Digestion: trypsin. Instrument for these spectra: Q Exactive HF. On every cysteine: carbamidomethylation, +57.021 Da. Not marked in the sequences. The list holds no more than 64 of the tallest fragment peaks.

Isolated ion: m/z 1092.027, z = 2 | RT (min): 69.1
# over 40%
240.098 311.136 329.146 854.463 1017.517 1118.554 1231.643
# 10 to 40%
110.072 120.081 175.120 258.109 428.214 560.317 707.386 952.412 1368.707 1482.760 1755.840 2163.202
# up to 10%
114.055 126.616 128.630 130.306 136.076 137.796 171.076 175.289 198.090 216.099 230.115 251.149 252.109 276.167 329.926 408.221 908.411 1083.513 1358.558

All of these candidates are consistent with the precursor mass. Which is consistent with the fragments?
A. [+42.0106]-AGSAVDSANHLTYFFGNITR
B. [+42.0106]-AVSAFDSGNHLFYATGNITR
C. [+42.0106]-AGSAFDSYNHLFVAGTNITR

The answer is [+42.0106]-AGSAVDSANHLTYFFGNITR, option A. Matching b and y ions: 17 for A, 4 for B and 6 for C.

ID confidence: 99%
Matched peaks: imm(H) = 110.072, b1 = 114.055, imm(F) = 120.081, imm(Y) = 136.076, b2 = 171.076, y1 = 175.120, int GSA = 216.099, a3 = 230.115, b3-H2O = 240.098, int HL = 251.149, int NH = 252.109, b3 = 258.109, y2 = 276.167, b4-H2O = 311.136, b4 = 329.146, b5 = 428.214, y5 = 560.317, y6 = 707.386, y7 = 854.463, b10 = 952.412, y8 = 1017.517, p-NH3++ = 1083.513, y9 = 1118.554, y10 = 1231.643, y11 = 1368.707, y12 = 1482.760, y15 = 1755.840